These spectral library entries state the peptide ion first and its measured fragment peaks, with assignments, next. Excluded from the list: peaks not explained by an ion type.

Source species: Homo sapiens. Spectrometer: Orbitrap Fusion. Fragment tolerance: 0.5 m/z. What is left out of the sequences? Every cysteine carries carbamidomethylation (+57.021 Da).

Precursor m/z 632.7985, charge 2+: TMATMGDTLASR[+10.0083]
185.1 53 y1
205.1 100 a2
215.1 54 b2-H2O
233.1 63 b2
272.2 31 y2
304.1 21 b3
557.3 42 y5
729.3 65 y7
730.4 26 y7 iso1
860.4 48 y8
861.4 25 y8 iso1
961.4 58 y9
962.4 27 y9 iso1
1032.4 71 y10
1033.4 40 y10 iso1
How sure: 0.99